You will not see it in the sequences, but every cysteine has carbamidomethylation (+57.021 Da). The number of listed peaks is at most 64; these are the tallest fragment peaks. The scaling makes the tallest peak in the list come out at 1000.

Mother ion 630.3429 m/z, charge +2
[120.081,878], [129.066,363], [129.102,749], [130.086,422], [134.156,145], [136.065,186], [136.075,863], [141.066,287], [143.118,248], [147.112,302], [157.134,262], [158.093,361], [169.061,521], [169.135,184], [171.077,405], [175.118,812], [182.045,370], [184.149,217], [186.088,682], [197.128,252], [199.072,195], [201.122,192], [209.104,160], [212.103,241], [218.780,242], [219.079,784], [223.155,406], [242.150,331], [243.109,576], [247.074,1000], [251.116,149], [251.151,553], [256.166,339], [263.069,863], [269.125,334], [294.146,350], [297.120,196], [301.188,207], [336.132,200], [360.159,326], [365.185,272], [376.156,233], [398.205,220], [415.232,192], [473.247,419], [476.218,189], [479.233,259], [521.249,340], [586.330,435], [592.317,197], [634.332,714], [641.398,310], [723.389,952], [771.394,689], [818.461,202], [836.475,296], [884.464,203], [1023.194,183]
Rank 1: GQGAGALLLNAM[Oxidation]K
How sure: confident
Error: +0.7 ppm
Matched intensity: 25%
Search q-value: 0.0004
Species: Proteus mirabilis
Observed mass: 1258.671 Da
Residues whose order the peaks leave open: G1-Q2, A4-L8
Interpreted peaks: 129.10 y1-H2O, 130.09 y1-NH3, 147.11 y1, 158.09 a2, 169.06 b2-NH3, 186.09 b2, 243.11 b3, 294.15 y2, 297.12 b4-NH3, 301.19 y3-CH4SO, 365.19 y3, 415.23 y4-CH4SO, 479.23 y4, 592.32 y5, 641.40 y6-CH4SO
Likely interfering peptide: DM[Oxidation]LIHIQSMR, 2+, precursor 630.32. Ions: 175.12 y1, 263.07 b2, 376.16 b3, 521.25 y4, 634.33 y5, 771.39 y6

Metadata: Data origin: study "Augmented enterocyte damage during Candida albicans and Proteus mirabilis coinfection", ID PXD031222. The study covers Candida albicans and Proteus mirabilis HI4320. Protease used: trypsin. Acquisition was done on Q Exactive HF.